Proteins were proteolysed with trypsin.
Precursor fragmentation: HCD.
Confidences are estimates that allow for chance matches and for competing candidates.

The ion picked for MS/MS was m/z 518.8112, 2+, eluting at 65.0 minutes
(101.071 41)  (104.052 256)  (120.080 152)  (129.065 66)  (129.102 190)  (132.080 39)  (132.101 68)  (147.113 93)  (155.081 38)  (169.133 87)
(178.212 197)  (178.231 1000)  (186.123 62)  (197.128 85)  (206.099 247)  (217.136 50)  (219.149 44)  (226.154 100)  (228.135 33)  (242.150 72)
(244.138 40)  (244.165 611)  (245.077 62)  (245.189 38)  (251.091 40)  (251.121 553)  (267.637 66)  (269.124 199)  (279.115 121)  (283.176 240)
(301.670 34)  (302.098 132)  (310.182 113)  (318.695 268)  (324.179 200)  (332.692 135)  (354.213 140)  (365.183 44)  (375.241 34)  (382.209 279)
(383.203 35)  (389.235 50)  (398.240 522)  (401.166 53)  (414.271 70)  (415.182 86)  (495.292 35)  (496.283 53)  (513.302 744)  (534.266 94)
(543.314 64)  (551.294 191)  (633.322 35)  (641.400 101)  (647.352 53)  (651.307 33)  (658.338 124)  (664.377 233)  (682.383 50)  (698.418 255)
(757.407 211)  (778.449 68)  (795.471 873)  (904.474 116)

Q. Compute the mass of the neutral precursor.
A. 1035.608 Da, calculated as (m/z − 1.00728) × 2.

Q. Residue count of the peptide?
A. Its length is 11 residues.

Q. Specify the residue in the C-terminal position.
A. It is leucine or isoleucine (L/I).

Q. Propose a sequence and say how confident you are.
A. GALPGKPGNLL (99%)

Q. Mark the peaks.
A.
101.071 → a2+
129.065 → b2+
132.101 → y1+
242.150 → b3+
269.124 → int PGN
283.176 → int PGK
382.209 → int PGNL
398.240 → y8++
513.302 → y5+
551.294 → int PGKPGN
641.400 → y6+
698.418 → y7+
778.449 → y8-NH3+
795.471 → y8+